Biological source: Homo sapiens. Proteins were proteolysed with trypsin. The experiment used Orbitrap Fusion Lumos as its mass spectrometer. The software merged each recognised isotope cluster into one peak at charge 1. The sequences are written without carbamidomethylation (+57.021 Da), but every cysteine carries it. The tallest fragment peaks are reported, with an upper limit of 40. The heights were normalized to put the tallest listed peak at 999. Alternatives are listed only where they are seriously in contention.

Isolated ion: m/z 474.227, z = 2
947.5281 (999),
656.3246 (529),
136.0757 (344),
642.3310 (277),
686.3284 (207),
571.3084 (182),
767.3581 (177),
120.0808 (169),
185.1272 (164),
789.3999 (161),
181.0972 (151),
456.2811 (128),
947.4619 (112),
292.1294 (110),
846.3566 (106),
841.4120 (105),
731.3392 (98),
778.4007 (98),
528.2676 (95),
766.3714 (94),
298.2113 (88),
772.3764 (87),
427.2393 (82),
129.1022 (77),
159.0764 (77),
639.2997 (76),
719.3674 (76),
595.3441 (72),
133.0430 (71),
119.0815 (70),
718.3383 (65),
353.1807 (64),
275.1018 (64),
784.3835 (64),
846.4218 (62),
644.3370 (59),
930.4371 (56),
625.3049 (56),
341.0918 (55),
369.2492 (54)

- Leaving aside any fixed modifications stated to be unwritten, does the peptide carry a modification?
  Yes, this peptide carries a heavy SILAC label on R7.

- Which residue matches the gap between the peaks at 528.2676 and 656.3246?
  For a gap of 128.0570, the match is glutamine (Q), with residue mass 128.0586.

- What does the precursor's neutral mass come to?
  The calculation (m/z − 1.00728) × 2 returns 946.439 Da.

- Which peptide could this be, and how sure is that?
  YQQEVDR[+10.0083]
How sure: 0.99
Alternatives: none in contention

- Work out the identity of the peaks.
  136.0757 (immonium Y); 185.1272 (y1); 275.1018 (b2-NH3); 292.1294 (b2); 528.2676 (y4); 639.2997 (y5-NH3); 656.3246 (y5); 766.3714 (y6-H2O); 767.3581 (y6-NH3); 784.3835 (y6)